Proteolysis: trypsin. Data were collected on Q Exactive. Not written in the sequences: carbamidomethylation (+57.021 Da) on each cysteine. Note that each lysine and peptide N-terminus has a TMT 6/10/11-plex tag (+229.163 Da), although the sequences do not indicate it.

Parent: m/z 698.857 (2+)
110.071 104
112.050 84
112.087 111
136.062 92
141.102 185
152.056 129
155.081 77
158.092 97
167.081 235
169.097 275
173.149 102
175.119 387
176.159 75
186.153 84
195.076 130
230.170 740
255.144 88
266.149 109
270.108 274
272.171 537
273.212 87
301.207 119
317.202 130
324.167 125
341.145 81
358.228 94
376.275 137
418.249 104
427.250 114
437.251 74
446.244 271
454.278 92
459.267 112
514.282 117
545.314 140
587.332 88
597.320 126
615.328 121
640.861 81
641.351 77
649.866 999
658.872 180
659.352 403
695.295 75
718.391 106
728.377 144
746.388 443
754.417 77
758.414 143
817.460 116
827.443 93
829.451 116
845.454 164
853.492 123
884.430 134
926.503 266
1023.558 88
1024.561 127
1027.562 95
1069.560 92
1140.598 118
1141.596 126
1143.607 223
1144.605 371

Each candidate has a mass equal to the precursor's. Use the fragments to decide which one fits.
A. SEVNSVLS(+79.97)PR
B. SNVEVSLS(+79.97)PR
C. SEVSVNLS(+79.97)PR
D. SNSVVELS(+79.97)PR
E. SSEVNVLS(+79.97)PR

A, namely SEVNSVLS(+79.97)PR.

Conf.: secure, 99%
Ions assigned: parent-H3PO4++ (649.866), cleaved tag (230.170), y2+ (272.171), b5+ (746.388), b4+ (659.352), y1+ (175.119), b2+ (446.244), b6+ (845.454), b5-H2O+ (728.377), b3+ (545.314), b1+ (317.202), y8-H3PO4+ (853.492), a6+ (817.460), y8-H3PO4++ (427.250), imm. R-NH3 (112.087), a5+ (718.391), a2+ (418.249), y1-NH3+ (158.092), b8-H3PO4+ (1027.562), b6-H2O+ (827.443), y4-H3PO4+ (454.278), y2-NH3+ (255.144), y7-H3PO4+ (754.417), b4-H2O+ (641.351)